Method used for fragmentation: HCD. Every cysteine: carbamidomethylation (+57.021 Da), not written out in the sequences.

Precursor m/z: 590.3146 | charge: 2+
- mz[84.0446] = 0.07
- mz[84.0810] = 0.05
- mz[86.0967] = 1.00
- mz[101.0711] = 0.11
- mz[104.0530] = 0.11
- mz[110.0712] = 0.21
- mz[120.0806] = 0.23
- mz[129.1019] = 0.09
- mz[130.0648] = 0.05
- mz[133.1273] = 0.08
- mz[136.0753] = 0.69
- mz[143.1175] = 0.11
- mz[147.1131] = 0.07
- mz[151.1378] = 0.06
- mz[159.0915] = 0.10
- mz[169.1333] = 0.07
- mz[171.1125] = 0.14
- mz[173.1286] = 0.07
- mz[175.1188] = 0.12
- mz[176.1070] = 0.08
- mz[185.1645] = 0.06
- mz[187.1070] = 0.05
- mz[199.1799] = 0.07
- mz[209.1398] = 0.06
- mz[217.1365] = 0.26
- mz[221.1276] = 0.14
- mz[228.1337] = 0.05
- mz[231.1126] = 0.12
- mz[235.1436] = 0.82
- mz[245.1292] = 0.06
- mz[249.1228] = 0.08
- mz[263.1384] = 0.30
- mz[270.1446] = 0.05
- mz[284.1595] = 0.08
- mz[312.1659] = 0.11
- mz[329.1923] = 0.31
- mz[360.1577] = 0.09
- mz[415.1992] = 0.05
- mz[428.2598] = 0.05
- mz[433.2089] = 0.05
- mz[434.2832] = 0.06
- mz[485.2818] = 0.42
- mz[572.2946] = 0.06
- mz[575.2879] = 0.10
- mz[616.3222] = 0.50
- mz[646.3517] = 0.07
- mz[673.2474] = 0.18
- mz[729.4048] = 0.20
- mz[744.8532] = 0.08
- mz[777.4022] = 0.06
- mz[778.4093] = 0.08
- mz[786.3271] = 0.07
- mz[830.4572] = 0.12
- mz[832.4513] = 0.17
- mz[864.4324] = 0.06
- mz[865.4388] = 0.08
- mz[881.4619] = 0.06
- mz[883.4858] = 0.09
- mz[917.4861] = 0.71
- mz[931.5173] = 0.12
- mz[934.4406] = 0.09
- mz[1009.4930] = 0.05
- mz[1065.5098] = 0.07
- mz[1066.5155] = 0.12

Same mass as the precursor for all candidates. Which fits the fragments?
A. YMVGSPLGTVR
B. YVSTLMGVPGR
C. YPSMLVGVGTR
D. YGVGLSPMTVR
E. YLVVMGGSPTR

B = YVSTLMGVPGR. Ion types: b and y; matched: 1 for A, 9 for B, 1 for C, 1 for D and 1 for E.

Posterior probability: 99%
Fragment ions: L/I immonium (86.10), M immonium (104.05), Y immonium (136.08), y1 (175.12), int VS (187.11), a2 (235.14), b2-H2O (245.13), b2 (263.14), y3-NH3 (312.17), y3 (329.19), y4 (428.26), b4-H2O (433.21), y5 (485.28), y6 (616.32), y7 (729.40), y8 (830.46), y9 (917.49)
Probably co-isolated: LGGSSWPGYVR (2+, m/z 589.80): b2 (171.11), b3 (228.13), y6 (777.40), y7 (864.43), y10 (1065.51)